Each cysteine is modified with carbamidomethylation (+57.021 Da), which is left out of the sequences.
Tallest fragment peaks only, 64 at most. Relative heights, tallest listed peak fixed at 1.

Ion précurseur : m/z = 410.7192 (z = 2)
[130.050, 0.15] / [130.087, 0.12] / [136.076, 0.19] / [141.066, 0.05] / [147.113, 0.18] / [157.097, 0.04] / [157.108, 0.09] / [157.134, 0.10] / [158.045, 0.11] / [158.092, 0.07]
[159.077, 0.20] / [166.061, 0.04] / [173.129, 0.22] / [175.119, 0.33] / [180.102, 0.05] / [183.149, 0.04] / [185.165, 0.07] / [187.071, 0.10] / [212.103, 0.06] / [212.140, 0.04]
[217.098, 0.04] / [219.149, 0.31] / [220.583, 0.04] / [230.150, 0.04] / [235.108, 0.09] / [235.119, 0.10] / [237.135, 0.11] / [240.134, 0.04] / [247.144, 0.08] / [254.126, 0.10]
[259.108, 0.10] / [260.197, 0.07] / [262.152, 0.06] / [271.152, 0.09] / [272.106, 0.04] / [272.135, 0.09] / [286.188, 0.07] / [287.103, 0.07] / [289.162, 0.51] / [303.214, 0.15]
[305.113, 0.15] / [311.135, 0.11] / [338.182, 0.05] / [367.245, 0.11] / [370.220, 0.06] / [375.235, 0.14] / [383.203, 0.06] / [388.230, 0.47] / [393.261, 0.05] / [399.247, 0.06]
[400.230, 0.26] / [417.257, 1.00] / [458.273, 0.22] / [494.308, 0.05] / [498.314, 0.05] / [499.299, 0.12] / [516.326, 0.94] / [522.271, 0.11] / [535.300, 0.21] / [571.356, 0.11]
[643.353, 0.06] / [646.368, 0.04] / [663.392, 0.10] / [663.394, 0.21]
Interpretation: EGVFVNR
ID confidence: firm
Modifications: none
Elemental formula: C36H57N11O11
Mass error: -0.1 ppm
Matched intensity: 24%
Bond coverage: 5 of 6
Protein's organism: Equus caballus
Stretches of unproven order: E1-G2
Interpreted peaks:
- y1, 175.119
- y2, 289.162
- y3, 388.230
- y4, 535.300
- b2, 187.071
- y1-18, 157.108
- y1-17, 158.092
- y2-18, 271.152
- y2-17, 272.135
- y3-18, 370.220
- a2, 159.077

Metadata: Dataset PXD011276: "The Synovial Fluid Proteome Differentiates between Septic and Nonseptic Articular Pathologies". Material from Equus caballus was analysed. Proteins were cut into peptides with trypsin. What were the spectra measured on? Q Exactive.